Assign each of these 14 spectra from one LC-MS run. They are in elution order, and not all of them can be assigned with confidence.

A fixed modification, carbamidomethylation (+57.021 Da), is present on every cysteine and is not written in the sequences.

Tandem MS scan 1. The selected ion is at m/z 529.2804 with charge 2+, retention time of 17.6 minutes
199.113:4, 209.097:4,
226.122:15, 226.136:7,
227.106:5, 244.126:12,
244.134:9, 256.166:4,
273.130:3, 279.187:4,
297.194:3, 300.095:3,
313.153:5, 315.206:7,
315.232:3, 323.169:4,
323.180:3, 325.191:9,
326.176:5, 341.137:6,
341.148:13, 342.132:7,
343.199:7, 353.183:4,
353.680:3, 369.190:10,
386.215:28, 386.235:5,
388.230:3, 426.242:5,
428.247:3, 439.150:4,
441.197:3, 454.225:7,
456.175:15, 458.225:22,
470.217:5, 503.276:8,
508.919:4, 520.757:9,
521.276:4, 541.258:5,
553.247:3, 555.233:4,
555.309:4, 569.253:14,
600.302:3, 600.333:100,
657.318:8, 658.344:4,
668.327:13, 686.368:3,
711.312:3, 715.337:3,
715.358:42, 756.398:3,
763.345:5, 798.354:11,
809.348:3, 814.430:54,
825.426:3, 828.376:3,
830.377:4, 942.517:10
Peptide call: DKVDPENIK [secure]
Identified fragments:
226.122,b2-H2O
227.106,b2-NH3
244.126,b2
315.206,a3
325.191,b3-H2O
326.176,b3-NH3
343.199,b3
441.197,b4-NH3
454.225,PENI internal
458.225,b4
503.276,y4
520.757,parent-NH3 2+
600.333,y5
715.358,y6
798.354,b7
814.430,y7
942.517,y8

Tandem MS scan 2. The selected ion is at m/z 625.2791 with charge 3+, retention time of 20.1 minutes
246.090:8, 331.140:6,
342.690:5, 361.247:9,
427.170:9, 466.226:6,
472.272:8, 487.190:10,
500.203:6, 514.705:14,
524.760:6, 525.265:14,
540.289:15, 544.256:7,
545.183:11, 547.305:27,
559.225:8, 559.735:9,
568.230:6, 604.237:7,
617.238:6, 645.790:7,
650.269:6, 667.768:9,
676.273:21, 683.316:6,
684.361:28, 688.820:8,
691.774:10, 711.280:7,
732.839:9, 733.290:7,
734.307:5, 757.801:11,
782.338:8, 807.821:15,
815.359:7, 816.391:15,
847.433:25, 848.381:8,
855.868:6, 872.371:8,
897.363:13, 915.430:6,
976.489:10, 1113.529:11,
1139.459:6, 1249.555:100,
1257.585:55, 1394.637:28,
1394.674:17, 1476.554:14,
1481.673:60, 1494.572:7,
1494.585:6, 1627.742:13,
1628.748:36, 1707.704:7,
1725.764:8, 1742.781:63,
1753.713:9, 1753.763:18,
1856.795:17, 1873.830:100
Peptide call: MNFSHGSHEYHGETIK [secure]
Identified fragments:
246.090,b2
342.690,y6 2+
361.247,y3
472.272,y4-H2O
487.190,EYHG internal
547.305,y5
617.238,b5
684.361,y6
688.820,y12-H2O 2+
732.839,y13-NH3 2+
807.821,b14 2+
847.433,y7
855.868,b15-NH3 2+
976.489,y8
1113.529,y9
1257.585,y11
1394.637,y12
1481.673,y13
1628.748,y14
1725.764,y15-NH3
1742.781,y15
1873.830,parent

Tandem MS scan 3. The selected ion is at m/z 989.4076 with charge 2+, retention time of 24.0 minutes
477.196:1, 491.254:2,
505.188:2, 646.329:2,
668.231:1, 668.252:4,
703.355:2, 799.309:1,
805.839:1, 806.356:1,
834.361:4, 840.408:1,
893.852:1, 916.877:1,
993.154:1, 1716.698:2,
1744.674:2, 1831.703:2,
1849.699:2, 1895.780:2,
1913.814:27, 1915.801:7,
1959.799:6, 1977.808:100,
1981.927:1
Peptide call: YM(ox)GHYYCFHGHQFSK [probable]
Identified fragments:
491.254,y4-H2O
505.188,b4
646.329,y5
668.252,b5
703.355,y6
799.309,b12 2+
805.839,y12 2+
834.361,y13 2+
840.408,y7
1744.674,b13
1831.703,b14
1977.808,parent

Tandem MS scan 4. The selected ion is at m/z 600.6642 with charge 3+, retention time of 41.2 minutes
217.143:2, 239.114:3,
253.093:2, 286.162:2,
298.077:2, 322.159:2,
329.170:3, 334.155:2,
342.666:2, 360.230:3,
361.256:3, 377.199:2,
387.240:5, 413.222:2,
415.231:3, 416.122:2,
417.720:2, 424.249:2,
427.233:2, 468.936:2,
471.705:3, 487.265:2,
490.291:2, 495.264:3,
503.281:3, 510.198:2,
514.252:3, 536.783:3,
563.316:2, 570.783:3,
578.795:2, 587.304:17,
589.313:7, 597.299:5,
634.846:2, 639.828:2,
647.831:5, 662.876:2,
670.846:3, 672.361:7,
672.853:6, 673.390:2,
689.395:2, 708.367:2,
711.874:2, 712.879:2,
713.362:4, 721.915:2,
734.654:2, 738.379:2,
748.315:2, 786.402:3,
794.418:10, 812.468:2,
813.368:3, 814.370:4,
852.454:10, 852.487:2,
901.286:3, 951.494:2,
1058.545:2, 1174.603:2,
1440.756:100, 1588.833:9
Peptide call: VIFPGLPSHPQHELTK [probable]
Identified fragments:
360.230,b3
417.720,y7-H2O 2+
490.291,y4
495.264,y8 2+
578.795,y10-NH3 2+
587.304,y10 2+
589.313,PGLPSH internal
634.846,y11-H2O 2+
672.361,y12 2+
711.874,b13-NH3 2+
738.379,y6-NH3
794.418,y14 2+
852.454,y7
1058.545,y9-H2O
1440.756,y13

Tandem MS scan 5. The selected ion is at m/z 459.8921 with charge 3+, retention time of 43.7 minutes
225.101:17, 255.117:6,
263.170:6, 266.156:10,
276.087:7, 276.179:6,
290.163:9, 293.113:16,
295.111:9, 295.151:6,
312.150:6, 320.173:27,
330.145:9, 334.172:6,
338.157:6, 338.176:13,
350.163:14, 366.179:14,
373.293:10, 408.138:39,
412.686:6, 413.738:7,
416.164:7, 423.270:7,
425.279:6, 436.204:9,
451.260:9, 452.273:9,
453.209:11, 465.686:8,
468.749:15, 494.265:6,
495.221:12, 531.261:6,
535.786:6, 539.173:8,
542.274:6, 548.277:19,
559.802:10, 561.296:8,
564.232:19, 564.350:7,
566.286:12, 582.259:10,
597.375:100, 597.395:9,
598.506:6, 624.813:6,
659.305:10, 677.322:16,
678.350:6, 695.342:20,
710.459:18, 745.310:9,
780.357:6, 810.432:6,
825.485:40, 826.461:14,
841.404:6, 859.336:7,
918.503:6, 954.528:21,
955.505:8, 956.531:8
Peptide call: EMYEDIHSLIK [secure]
Identified fragments:
366.179,DIH internal
408.138,YED internal
453.209,DIHS internal
495.221,EDIH internal
597.375,y5
710.459,y6
825.485,y7
954.528,y8

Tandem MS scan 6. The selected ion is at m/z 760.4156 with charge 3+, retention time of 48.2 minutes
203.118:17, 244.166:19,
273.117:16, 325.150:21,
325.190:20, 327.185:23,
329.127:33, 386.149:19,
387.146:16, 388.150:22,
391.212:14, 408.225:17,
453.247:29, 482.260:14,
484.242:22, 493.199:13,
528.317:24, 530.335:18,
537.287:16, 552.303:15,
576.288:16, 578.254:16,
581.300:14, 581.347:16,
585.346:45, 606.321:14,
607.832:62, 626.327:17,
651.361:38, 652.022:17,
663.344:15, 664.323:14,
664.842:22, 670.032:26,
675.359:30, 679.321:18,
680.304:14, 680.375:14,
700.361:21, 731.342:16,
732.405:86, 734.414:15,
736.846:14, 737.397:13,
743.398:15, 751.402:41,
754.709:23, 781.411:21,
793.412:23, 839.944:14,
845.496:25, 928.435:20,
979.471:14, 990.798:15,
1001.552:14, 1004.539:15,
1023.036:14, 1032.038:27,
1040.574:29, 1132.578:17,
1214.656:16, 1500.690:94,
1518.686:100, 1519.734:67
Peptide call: TVAGPLNQVANPNSAIFGGAKPR [probable]
Identified fragments:
244.166,a3
273.117,NSA internal
408.225,b5-H2O
528.317,y5
585.346,y6
607.832,y12 2+
664.842,y13 2+
700.361,y14 2+
732.405,y7
781.411,b8
845.496,y8
1004.539,b21 2+
1214.656,y12

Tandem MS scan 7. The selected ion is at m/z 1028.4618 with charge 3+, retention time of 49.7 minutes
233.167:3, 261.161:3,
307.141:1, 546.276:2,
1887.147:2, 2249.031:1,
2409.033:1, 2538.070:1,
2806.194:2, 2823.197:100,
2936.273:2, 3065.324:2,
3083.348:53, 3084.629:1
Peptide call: FLPGMECAGDLEGKVDSCQGDSGGPLVCK [uncertain]
Identified fragments:
233.167,a2
261.161,b2
307.141,y2
546.276,b5
2249.031,y22
2409.033,y23
2538.070,y24
2806.194,y27-NH3
2823.197,y27
2936.273,y28
3083.348,parent

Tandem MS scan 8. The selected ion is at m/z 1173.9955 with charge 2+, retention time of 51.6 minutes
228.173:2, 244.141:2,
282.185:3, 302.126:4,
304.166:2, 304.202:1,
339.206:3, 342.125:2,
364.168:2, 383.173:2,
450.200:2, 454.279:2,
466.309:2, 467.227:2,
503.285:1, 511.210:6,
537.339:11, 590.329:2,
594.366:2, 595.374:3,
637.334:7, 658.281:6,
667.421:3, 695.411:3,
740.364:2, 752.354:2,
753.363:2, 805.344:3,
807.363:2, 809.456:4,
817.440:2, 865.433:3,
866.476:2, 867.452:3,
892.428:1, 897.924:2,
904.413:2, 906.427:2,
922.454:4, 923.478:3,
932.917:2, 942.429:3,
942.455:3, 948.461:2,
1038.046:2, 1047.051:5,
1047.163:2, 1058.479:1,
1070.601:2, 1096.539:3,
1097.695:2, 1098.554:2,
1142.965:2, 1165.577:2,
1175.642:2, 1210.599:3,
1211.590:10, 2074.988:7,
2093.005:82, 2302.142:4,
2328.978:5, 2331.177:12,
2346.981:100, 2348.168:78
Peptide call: (ac)-TTHEFFVDMTCEGCSGAVTR [probable]
Identified fragments:
364.168,b3-H2O
503.285,y5
511.210,b4
590.329,y6
658.281,b5
805.344,b6
807.363,y8
904.413,b7

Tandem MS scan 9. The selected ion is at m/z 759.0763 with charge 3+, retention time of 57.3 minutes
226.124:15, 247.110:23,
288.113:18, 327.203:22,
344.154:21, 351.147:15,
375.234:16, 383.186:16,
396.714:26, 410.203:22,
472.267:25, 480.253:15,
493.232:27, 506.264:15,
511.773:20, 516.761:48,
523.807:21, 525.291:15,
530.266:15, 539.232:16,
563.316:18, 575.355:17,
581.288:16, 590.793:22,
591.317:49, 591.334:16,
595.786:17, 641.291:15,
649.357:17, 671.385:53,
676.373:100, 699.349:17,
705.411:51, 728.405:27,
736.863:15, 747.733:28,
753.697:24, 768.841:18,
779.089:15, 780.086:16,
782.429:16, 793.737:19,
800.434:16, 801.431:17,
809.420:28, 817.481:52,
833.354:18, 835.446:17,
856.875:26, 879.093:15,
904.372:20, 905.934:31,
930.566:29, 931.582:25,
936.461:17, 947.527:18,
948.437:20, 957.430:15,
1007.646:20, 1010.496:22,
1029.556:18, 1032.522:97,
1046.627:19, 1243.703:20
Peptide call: LGKYELLINAQPMQPVADFK [probable]
Identified fragments:
480.253,y4
516.761,y9 2+
530.266,PVADF internal
591.317,b5
676.373,y6
800.434,b14 2+
817.481,b7
930.566,b8
1032.522,y9
1243.703,b11

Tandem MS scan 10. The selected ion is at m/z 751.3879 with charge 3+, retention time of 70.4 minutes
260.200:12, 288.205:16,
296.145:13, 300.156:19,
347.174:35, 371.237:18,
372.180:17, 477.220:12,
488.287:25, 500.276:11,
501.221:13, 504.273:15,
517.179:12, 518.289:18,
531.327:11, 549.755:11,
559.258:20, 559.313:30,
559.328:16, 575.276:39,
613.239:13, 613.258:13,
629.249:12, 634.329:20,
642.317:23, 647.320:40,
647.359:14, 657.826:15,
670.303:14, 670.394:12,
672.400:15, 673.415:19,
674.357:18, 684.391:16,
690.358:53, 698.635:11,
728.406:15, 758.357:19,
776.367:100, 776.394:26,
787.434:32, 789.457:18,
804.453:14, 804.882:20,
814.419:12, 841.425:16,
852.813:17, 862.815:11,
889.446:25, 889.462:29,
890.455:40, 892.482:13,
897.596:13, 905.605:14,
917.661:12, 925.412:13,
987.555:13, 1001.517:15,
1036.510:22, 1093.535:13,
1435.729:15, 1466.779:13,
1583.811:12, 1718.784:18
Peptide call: LVFKALDVDASGFIEEEELK [probable]
Identified fragments:
260.200,y2
300.156,ALD internal
500.276,y4-H2O
518.289,y4
647.320,y5
758.357,y6-H2O
776.367,y6
889.446,y7
1036.510,y8
1093.535,y9

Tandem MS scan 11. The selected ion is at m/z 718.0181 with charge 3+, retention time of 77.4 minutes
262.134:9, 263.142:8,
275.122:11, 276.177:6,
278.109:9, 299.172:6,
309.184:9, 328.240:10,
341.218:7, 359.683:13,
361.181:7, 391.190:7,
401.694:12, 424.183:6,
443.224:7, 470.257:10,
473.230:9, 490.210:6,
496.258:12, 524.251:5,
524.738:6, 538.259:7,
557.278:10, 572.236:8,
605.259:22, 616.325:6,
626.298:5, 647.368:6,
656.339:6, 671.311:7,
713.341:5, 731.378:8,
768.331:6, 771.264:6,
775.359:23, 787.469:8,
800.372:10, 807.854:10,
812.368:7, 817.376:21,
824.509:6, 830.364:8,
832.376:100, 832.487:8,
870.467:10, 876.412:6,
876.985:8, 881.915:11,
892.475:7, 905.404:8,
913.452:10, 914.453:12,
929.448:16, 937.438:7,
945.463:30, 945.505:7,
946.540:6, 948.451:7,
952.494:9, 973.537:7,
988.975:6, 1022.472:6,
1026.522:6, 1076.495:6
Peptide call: FFPYYVYNIIGGLDEEGR [probable]
Identified fragments:
341.218,NII internal
361.181,y3
424.183,PYY internal
473.230,y9 2+
605.259,y5
775.359,y7
817.376,b6
832.376,y8
929.448,y16 2+
945.463,y9
1076.495,b8-H2O

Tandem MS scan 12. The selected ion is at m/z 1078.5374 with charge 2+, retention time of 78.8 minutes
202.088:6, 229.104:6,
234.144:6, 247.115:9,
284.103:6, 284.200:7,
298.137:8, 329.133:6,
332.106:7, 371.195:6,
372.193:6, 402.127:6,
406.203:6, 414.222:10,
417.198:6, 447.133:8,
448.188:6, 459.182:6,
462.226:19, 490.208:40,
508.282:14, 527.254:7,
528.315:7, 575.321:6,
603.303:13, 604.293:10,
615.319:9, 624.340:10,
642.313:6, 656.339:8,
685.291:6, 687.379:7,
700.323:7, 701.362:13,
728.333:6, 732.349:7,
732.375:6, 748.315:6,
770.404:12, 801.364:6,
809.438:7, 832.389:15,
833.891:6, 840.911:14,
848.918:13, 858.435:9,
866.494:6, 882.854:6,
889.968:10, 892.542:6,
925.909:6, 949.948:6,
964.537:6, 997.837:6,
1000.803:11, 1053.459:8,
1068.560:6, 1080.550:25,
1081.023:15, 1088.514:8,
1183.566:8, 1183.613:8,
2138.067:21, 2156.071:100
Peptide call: MGMGIIEQLDPISFSNYLK [probable]
Identified fragments:
490.208,b5
603.303,b6
624.340,y5
732.349,b7
858.435,y7
1068.560,y9
1088.514,b10
1183.613,y10

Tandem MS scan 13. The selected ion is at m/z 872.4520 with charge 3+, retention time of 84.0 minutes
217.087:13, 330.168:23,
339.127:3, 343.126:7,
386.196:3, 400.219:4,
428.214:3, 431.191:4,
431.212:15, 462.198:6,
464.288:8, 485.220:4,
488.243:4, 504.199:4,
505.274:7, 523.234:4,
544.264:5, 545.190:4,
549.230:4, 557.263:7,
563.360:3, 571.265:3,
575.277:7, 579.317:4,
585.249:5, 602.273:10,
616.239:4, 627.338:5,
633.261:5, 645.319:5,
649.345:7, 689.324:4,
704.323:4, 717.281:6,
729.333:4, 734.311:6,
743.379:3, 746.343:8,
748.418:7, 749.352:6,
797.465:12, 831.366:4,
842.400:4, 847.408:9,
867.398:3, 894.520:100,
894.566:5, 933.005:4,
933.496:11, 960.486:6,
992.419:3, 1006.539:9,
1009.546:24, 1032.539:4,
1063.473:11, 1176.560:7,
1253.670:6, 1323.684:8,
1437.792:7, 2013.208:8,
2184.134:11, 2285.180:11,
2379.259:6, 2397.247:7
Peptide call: SELSGNFENAILAM(ox)LDPPHVFAVK [probable]
Identified fragments:
330.168,b3
428.214,ENAI internal
462.198,FENA internal
464.288,y4
505.274,y9 2+
563.360,y5
649.345,PPHVFA internal
797.465,y7
894.520,y8
1009.546,y9
1176.560,b22-H2O 2+
1323.684,y12-NH3

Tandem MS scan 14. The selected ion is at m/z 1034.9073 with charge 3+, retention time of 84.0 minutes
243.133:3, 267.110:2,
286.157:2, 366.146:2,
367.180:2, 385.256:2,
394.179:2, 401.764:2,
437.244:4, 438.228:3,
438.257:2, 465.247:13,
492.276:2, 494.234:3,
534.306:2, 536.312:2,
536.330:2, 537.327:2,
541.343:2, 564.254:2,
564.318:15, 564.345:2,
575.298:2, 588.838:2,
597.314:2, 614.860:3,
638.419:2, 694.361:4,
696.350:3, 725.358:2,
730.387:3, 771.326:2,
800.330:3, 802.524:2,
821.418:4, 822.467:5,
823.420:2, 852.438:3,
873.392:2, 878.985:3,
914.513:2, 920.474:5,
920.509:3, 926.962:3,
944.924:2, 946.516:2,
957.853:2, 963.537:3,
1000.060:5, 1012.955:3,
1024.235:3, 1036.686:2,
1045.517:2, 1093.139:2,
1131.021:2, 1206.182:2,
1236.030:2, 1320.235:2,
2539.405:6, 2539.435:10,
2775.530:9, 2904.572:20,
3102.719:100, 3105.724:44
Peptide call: VVEHVEQVLAIELLAACQGIEFLRPLR [probable]
Identified fragments:
385.256,y3
465.247,b4
494.234,HVEQ internal
564.318,b5
614.860,y10 2+
730.387,y12 2+
821.418,b7
822.467,b15 2+
878.985,y15 2+
920.474,b8
1000.060,y17 2+
2539.405,y22
2775.530,y24
2904.572,y25
3102.719,parent

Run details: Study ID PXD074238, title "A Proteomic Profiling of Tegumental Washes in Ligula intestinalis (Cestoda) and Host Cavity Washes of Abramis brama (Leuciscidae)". The study characterises the host–parasite interface between Ligula intestinalis plerocercoids and their fish host, the common bream. Proteomes of tegumental washes from the parasite surface and of body cavity washes from infected and uninfected bream were compared, with each sample run in duplicate. Sample details: extract: PBS wash with protease inhibitors. Digestion protease: trypsin. Acquisition instrument: timsTOF Pro.